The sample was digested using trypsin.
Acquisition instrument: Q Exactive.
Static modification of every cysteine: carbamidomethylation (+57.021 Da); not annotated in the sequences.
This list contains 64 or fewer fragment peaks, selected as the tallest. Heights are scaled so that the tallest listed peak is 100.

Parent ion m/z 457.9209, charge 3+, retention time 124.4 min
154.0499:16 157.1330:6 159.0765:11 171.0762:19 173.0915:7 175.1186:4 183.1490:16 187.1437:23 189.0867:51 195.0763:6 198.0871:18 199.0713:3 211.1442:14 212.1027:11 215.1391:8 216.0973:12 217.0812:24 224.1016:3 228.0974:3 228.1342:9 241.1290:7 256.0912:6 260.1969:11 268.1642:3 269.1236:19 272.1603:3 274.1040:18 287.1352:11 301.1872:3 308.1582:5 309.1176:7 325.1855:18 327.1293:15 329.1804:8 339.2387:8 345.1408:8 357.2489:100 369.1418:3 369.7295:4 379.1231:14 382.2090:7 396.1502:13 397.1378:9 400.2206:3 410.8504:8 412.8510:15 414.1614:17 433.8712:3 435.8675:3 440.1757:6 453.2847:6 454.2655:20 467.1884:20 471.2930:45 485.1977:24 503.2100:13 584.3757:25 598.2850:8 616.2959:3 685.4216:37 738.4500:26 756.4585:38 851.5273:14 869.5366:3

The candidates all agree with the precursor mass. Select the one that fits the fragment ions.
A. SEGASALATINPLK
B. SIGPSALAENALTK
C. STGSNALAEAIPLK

Answer: A
Count the b and y ions that match: 12 for A, 0 for B and 3 for C.

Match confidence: 99%
Annotation:
159.0765 int. AS
173.0915 int. AT
183.1490 int. PL-CO
187.1437 int. TI-CO
189.0867 a2
198.0871 int. GAS-H2O
199.0713 b2-H2O
211.1442 int. PL
212.1027 int. NP
215.1391 int. TI
216.0973 int. GAS
217.0812 b2
228.1342 int. IN
256.0912 b3-H2O
260.1969 y2
272.1603 int. SAL
274.1040 b3
287.1352 int. GASA
325.1855 int. INP
327.1293 b4-H2O
329.1804 int. TIN
339.2387 y3-H2O
345.1408 b4
357.2489 y3
369.7295 y7-H2O++
400.2206 int. ATIN
414.1614 b5-H2O
453.2847 y4-H2O
454.2655 y4-NH3
471.2930 y4
485.1977 b6-H2O
503.2100 b6
584.3757 y5
598.2850 b7-H2O
616.2959 b7
685.4216 y6
738.4500 y7-H2O
756.4585 y7
851.5273 y8-H2O
869.5366 y8